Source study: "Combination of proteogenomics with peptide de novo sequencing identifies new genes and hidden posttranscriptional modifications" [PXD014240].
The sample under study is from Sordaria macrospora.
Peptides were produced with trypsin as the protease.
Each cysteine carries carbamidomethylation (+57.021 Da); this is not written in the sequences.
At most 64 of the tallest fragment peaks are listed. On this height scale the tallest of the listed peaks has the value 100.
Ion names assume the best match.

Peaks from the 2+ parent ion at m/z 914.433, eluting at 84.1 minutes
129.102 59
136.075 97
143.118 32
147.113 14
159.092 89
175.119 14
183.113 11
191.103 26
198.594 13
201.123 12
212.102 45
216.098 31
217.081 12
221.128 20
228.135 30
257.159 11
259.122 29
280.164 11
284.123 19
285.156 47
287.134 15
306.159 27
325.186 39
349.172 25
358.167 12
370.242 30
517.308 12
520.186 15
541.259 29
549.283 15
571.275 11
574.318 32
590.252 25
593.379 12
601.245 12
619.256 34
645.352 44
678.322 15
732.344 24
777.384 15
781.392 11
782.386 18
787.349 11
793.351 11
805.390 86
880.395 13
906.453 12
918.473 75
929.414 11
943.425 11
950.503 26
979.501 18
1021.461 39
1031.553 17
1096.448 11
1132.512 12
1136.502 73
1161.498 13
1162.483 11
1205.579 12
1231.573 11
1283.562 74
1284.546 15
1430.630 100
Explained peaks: 147.113 (y1), 349.172 (y3), 549.283 (y5), 678.322 (y6), 793.351 (y7), 906.453 (y8), 1021.461 (y9), 1136.502 (y10), 1283.562 (y11), 1430.630 (y12), 228.135 (b3), 285.156 (b4), 129.102 (y1-H2O), 1132.512 (b11-H2O), 143.118 (a2), 257.159 (a4)
Assignment: GIGGIFFDDLDETVSDK
How sure: confident
Also possible: n/a
Modified residues: none
Elemental formula: C81H122N18O30
Bond coverage: 12 of 16
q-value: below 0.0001
Protein: coproporphyrinogen oxidase (SMACR_02306, A0A8S8ZYG4)
Observed mass: 1826.851 Da